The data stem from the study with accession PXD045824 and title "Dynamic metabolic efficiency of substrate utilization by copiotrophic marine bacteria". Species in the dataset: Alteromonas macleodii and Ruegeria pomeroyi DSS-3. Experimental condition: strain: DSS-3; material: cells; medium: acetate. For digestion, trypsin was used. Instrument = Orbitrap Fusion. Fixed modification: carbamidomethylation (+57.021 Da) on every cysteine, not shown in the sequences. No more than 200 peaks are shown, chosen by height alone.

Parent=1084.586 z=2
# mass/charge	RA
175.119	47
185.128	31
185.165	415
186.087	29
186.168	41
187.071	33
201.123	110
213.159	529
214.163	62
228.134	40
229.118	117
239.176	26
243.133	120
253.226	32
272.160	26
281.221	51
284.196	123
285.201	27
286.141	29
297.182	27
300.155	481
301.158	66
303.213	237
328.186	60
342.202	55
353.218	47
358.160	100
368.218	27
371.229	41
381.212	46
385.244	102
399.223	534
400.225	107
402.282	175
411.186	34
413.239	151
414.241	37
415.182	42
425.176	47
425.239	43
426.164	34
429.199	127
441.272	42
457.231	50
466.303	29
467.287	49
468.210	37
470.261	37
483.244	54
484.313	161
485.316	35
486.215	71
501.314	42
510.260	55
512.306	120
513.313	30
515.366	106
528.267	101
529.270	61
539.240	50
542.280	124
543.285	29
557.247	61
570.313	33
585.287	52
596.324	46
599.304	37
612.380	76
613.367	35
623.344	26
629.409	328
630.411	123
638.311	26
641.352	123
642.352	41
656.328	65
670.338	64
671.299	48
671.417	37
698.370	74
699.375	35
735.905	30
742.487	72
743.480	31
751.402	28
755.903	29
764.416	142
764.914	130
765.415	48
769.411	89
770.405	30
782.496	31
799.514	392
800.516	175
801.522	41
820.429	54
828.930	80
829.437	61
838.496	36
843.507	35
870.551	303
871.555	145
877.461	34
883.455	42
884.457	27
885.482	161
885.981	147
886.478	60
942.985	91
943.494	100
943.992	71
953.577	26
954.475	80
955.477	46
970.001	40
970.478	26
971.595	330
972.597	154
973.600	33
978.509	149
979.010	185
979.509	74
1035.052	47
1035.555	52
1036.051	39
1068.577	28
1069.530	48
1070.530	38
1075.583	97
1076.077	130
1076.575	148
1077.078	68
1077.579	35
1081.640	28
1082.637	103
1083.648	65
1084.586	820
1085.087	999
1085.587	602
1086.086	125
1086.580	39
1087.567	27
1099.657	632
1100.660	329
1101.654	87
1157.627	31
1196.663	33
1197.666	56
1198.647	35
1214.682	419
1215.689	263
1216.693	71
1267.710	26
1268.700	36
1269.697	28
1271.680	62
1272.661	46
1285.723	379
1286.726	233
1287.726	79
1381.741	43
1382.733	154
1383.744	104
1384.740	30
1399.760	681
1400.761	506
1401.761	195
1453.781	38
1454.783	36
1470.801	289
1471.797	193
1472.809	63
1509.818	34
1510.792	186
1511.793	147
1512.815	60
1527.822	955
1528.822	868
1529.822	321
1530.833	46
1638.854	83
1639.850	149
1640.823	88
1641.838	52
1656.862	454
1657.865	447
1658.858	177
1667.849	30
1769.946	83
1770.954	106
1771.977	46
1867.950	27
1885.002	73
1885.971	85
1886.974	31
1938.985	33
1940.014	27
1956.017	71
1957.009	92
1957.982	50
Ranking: {"VLADLEGANADQTAGINIVRK": "confident, 99%"}
Mods: none
Calculated mass: 2167.1597 Da
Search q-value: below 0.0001
Observed mass: 2167.157 Da
Order not fixed by the main ion series: R20-K21
Fragment matches:
precursor^2+ isotope 1085.087
y15 1527.822
y15 isotope 1528.822
precursor^2+ 1084.586
y13 1399.760
y10 1099.657
precursor^2+ 2nd isotope 1085.587
b4 399.223
b2 213.159
y13 isotope 1400.761
int(LAD) 300.155
y16 1656.862
y16 isotope 1657.865
y11 1214.682
a2 185.165
y7 799.514
y12 1285.723
y9 971.595
y10 isotope 1100.660
y5 629.409
y15 2nd isotope 1529.822
y8 870.551
y14 1470.801
y11 isotope 1215.689
y2 303.213
y12 isotope 1286.726
y13 2nd isotope 1401.761
y14 isotope 1471.797
y15-NH3 1510.792
y19^2+ isotope 979.010
y16 2nd isotope 1658.858
y7 isotope 800.516
y3 402.282
y17^2+ 885.482
a5 484.313
y9 isotope 972.597
y13-NH3 1382.733
int(LADL) 413.239
y16-NH3 1639.850
y19^2+ 978.509
precursor-H2O^2+ 2nd isotope 1076.575
y17^2+ isotope 885.981
y15-NH3 isotope 1511.793
y8 isotope 871.555
y15^2+ 764.416
y15^2+ isotope 764.914
precursor-H2O^2+ isotope 1076.077
int(ADLE) 429.199
precursor^2+ 3rd isotope 1086.086
y5 isotope 630.411
b6 641.352
b3 284.196
b5 512.306
int(LE) 243.133
int(DL) 229.118
int(DL-CO) 201.123
b4 isotope 400.225
y4 515.366
y17 isotope 1770.954
y13-NH3 isotope 1383.744
y10-NH3 1082.637
y18^2+ isotope 943.494
int(DLE) 358.160
precursor-H2O^2+ 1075.583
y19 isotope 1957.009
y18^2+ 942.985
b8 769.411
y10 2nd isotope 1101.654
y17 1769.946
y16-H2O 1638.854
y16^2+ 828.930
y12 2nd isotope 1287.726
y5-NH3 612.380
b7 698.370
y19^2+ 2nd isotope 979.509
y6 742.487
y11 2nd isotope 1216.693
y18^2+ 2nd isotope 943.992
y19 1956.017
precursor-H2O^2+ 3rd isotope 1077.078
int(LAD) isotope 301.158
y10-NH3 isotope 1083.648
y14 2nd isotope 1472.809
b2 isotope 214.163
y16^2+ isotope 829.437
y17^2+ 2nd isotope 886.478
y11-NH3 1197.666
y16-NH3^2+ 820.429
y20^2+ isotope 1035.555
y15^2+ 2nd isotope 765.415
y20^2+ 1035.052
y15 3rd isotope 1530.833
b4-H2O 381.212
y13-H2O 1381.741
b9 883.455
int(DLEG) 415.182
a2 isotope 186.168
a4 371.229
b6 isotope 642.352
y7 2nd isotope 801.522
y19-NH3^2+ 970.001
int(IN) 228.134
y20^2+ 2nd isotope 1036.051
y14-NH3 1453.781
int(LADL) isotope 414.241
y12-NH3 1268.700
y14-NH3 isotope 1454.783
b7 isotope 699.375
a5 isotope 485.316
y15-H2O 1509.818
y11-H2O 1196.663
y9 2nd isotope 973.600
int(AD) 187.071
y19-NH3 1938.985
int(LA) 185.128
y7-NH3 782.496
y13-NH3 2nd isotope 1384.740
y14^2+ 735.905
b5 isotope 513.313
int(AN) 186.087
y15-NH3^2+ 755.903
b8-H2O 751.402
y10-H2O 1081.640
y12-NH3 isotope 1269.697
b9 isotope 884.457
y18-NH3 1867.950
y2-H2O 285.201
y12-H2O 1267.710
b6-H2O 623.344
y9-H2O 953.577